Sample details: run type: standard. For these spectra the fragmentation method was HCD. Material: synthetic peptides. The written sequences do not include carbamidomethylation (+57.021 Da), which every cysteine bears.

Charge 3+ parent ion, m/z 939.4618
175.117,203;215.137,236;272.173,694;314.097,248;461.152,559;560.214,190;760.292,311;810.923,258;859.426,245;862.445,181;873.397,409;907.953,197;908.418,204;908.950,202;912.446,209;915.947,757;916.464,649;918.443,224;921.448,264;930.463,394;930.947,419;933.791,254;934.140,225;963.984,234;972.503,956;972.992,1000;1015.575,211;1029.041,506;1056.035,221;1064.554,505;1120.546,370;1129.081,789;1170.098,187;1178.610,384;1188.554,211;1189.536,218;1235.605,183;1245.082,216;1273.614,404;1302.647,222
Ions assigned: y8 1015.575 | y16++ 915.947 | y17++ 972.503 | y18++ 1029.041 | y19++ 1064.554 | y20++ 1129.081 | y21++ 1178.610 | b4 461.152 | b5 560.214 | b7 760.292 | b8 873.397 | y17-NH3++ 963.984 | y19-NH3++ 1056.035 | y21-NH3++ 1170.098 | b3-H2O 314.097 | prec-NH3+++ 933.791
Putative peptide: DSEEVEAILNGDLESAEPLEVHRHK (good, 90%)
Calculated monoisotopic mass: 2815.3624 Da | Error: +0.4 ppm | Explained intensity: 47% | Neutral mass: 2815.364 Da | Residues the ladder does not order: D1-E4, N10-E17, P18-K25